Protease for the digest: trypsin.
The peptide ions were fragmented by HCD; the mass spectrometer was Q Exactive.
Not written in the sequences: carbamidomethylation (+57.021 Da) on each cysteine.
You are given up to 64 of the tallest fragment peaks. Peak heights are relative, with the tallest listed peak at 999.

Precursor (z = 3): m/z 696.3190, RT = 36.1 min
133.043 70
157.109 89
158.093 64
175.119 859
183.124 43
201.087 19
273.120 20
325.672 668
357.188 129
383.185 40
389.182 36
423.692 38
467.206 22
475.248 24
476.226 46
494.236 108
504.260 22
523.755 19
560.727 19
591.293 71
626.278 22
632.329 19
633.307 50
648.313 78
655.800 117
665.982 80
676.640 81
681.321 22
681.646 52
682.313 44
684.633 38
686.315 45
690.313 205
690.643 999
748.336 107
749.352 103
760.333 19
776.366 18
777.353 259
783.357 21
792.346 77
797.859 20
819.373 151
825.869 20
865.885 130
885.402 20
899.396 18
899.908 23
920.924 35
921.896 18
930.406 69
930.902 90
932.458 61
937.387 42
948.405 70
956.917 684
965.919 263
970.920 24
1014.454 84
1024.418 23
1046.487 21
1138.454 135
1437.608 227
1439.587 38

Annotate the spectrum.
y1	175.119
y4	494.236
y5++	325.672
y6++	383.185
y8++	475.248
y11++	655.800
y14++	792.346
y15++	865.885
y16++	930.406
y17++	965.919
b3	357.188
b4	504.260
b5	591.293
b6	648.313
b7	777.353
b7++	389.182
b8	937.387
b9	1024.418
b10	1138.454
b11++	626.278
b13	1437.608
b15++	825.869
b16++	899.396
b17++	956.917
y1-H2O	157.109
y1-NH3	158.093
y2-NH3	273.120
y4-H2O	476.226
y5-H2O	632.329
y5-NH3	633.307
y6-NH3	748.336
y7-NH3	819.373
y8-NH3	932.458
y9-NH3	1046.487
y9-NH3++	523.755
y16-NH3++	921.896
b7-NH3	760.333
b10-H2O++	560.727
b17-NH3++	948.405
parent-H2O+++	690.313
parent-NH3+++	690.643
int(AE)	201.087
immonium C(cam)	133.043
y16++ iso1	930.902

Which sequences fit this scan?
{"RAEFSGECSNLADRGFDR": "99%"}

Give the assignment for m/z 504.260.
That peak, m/z 504.260, is b4: the first 4 residues (RAEF), charge 1+.

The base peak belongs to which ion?
The peak at m/z 690.643 is assigned to parent-NH3+++, which represents the whole peptide after loss of ammonia.

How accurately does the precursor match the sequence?
The calculated m/z equals 696.3168; accordingly, the error equals +3.1 ppm.